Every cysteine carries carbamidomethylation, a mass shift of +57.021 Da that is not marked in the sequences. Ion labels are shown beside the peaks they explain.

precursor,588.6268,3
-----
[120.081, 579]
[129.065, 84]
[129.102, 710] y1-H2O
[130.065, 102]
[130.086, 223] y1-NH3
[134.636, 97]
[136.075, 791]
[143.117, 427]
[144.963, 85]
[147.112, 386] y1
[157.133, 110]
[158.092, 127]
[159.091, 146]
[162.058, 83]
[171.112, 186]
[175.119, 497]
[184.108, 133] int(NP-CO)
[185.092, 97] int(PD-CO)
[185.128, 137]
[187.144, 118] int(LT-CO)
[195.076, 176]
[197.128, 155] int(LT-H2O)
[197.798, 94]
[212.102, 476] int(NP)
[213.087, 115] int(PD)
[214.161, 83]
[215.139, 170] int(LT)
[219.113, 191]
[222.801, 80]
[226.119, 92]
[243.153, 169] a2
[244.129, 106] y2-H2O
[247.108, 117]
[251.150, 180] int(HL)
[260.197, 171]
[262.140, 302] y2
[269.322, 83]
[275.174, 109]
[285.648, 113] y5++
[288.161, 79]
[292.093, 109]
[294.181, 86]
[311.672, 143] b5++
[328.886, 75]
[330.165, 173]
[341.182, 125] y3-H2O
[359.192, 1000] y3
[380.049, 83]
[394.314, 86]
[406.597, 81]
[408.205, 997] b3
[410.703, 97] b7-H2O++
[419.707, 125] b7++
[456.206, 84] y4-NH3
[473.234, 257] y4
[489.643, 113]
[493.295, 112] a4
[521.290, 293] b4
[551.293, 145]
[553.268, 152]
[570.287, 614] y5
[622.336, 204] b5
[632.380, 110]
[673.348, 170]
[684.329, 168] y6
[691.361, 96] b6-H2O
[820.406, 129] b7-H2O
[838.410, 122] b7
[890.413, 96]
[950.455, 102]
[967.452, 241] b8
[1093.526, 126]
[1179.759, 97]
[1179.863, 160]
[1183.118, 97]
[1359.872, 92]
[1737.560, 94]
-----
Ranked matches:
- (+26.02)-LMHLTSEELNPNPDK (prob. 0.90)
Calculated mass: 1762.8560 Da | Error: +1.5 ppm | Matched intensity: 54% | Bond coverage: 11 of 14 | Protein match: NudC domain-containing protein 1 (NUDCD1, Q96RS6) | Location: 383-397 | Neutral mass: 1762.859 Da | Order not shown by the fragments: L1-H3, S6-E7

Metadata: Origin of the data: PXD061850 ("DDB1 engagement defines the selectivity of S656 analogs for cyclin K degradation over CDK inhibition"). Organism of origin: Homo sapiens. The sample: strain: OCI-AML5; material: cells. Protease used: trypsin. Fragmentation by HCD; spectra measured on Q Exactive HF.